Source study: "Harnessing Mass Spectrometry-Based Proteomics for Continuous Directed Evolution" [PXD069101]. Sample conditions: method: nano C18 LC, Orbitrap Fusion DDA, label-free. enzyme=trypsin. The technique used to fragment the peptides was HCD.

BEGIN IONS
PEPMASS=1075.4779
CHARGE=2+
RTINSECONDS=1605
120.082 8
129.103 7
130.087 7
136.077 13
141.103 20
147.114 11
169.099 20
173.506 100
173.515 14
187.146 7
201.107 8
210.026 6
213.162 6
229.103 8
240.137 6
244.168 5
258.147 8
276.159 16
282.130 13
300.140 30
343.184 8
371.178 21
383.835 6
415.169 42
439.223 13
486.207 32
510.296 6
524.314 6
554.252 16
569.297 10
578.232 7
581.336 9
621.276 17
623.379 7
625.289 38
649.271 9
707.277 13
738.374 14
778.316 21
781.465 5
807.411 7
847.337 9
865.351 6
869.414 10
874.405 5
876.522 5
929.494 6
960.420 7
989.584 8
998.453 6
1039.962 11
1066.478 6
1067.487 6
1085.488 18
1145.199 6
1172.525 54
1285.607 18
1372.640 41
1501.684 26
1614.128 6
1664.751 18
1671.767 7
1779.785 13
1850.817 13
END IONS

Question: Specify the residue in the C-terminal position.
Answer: K, lysine.

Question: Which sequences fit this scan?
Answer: APMADYESISSEMIADYEK
Confidence: 0.99

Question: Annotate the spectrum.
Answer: y(10) 1172.525 | internal PMAD 415.169 | y(12) 1372.640 | y(5) 625.289 | b(5) 486.207 | b(3) 300.140 | y(13) 1501.684 | b(7) 778.316 | b(4) 371.178 | a(2) 141.103 | b(2) 169.099 | y(14) 1664.751 | y(11) 1285.607 | y(9) 1085.488 | a(6) 621.276 | y(4) 554.252 | y(2) 276.159 | y(6) 738.374 | y(16) 1850.817 | b(3)-H2O 282.130 | internal PMADYE 707.277 | immonium Y 136.077 | y(3) 439.223 | y(15) 1779.785 | y(1) 147.114 | y(18)^2+ 1039.962 | y(7) 869.414 | b(6) 649.271 | b(8)-H2O 847.337 | y(2)-H2O 258.147 | internal PM-CO 201.107 | internal PM 229.103 | a(4) 343.184 | internal PMADY 578.232 | b(9)-H2O 960.420 | y(1)-NH3 130.087 | y(1)-H2O 129.103 | b(8) 865.351 | y(9)-H2O 1067.487 | p-H2O^2+ 1066.478 | y(8) 998.453

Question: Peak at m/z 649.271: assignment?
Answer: Assignment for m/z 649.271: b(6), i.e. the first 6 residues (APMADY), charge 1+.

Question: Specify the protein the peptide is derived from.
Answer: Uncharacterized isomerase YHI9 (YHI9, P38765), residues 125 to 143.